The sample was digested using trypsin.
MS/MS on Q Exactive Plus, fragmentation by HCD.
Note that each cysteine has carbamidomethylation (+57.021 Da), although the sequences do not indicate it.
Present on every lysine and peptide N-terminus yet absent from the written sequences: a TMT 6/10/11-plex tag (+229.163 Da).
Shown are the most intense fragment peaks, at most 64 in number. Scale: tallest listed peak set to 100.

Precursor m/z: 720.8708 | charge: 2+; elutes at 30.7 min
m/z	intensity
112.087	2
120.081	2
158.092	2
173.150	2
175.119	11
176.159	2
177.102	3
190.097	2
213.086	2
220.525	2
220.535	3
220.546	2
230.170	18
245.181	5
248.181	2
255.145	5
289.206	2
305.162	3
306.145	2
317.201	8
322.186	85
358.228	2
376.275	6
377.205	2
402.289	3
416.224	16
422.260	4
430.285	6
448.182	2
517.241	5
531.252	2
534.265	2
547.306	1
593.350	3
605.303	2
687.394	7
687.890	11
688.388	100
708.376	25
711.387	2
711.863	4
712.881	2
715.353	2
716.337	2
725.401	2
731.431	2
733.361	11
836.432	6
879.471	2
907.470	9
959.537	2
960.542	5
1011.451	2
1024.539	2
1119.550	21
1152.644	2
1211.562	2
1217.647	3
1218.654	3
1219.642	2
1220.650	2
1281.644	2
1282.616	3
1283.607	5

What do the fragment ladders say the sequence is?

Neutral precursor mass: 1439.727 Da, from m/z 720.8708 at charge 2+.

Beginning at water plus a proton (19.018), read the y ions from the C-terminus:
y1 175.119: +156.101 = R
y2 322.186: +147.067 = F
y4 534.265: +212.079 = possibly D + P (order not shown)
y5 605.303: +71.038 = A
y6 733.361: +128.058 = Q
y8 1011.451: +278.090 = possibly D + Y, or F + M, or M + M(+15.99) (order not shown)
Final y -> MH+: 429.28 = possibly L/I + S, or T + V, after taking off the terminal +229.16 (order not shown)

b ions, from the N-terminus, starting at a proton (1.007):
b1 317.201: +316.194 = S with the terminal +229.16
b2 430.285: +113.084 = L/I
b3 593.350: +163.065 = Y
b4 708.376: +115.026 = D
b5 836.432: +128.056 = Q
b6 907.470: +71.038 = A
b8 1119.550: +212.080 = possibly D + P (order not shown)
What remains between the final b ion and the whole peptide (MH+, less water)? 303.17 = possibly F + R (order not shown)

Reading, N- to C-terminus: SLYDQA{212.080}FR (unresolved stretches are given as masses). Each L may be isoleucine.

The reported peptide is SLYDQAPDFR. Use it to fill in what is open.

PD accounts for the 212.080 gap (calc. 212.080).
Peptide mass: 1439.725 Da (calculated).

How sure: confident, 99%
Ions assigned:
112.087 → imm(R-NH3)
120.081 → imm(F)
158.092 → y1-NH3
175.119 → y1
213.086 → internal-PD
230.170 → whole tag
289.206 → a1
305.162 → y2-NH3
317.201 → b1
322.186 → y2
402.289 → a2
430.285 → b2
517.241 → y4-NH3
534.265 → y4
593.350 → b3
605.303 → y5
708.376 → b4
711.863 → precursor-H2O++
715.353 → y6-H2O
716.337 → y6-NH3
733.361 → y6
836.432 → b5
879.471 → a6
907.470 → b6
1011.451 → y8
1119.550 → b8